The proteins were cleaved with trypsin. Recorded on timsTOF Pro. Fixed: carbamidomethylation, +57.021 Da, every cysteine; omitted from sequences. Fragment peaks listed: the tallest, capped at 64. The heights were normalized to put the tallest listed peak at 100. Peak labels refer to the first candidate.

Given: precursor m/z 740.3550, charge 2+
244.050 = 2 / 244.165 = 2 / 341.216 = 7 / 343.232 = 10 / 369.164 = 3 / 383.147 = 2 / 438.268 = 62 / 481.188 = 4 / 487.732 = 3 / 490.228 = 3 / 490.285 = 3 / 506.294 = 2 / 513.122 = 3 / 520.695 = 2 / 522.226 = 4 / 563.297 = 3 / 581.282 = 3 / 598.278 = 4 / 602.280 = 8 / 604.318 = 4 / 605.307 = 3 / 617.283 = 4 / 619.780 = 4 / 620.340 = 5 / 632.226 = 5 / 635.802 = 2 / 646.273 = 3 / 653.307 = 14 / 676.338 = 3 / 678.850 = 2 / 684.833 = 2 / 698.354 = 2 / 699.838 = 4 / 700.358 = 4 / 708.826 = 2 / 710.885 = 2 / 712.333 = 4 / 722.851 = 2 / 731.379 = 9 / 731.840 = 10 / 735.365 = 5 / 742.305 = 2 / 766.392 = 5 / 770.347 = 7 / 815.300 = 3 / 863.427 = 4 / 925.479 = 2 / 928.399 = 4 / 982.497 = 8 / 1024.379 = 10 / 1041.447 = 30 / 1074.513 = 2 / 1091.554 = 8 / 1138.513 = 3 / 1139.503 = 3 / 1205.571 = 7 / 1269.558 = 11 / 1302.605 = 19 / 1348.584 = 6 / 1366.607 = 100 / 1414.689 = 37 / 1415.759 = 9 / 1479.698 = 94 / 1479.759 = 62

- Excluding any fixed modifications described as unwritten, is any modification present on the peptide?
  Yes. Mods: oxidation on M4.

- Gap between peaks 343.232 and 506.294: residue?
  The residue matching the gap of 163.062 is tyrosine (Y), residue mass 163.063.

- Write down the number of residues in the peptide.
  It has 12 residues.

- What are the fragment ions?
  - 343.232: y3
- 506.294: y4
- 620.340: y5
- 735.365: y6
- 863.427: y7
- 1138.513: y9
- 1269.558: y10
- 1366.607: y11
- 617.283: b5
- 487.732: y8-NH3^2+
- 1074.513: y9-CH4SO
- 1302.605: y11-CH4SO
- 1348.584: y11-H2O
- 731.840: precursor-NH3^2+
- 1479.698: precursor

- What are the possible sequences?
  IPMM[Oxidation]QQDNYPVK (0.98)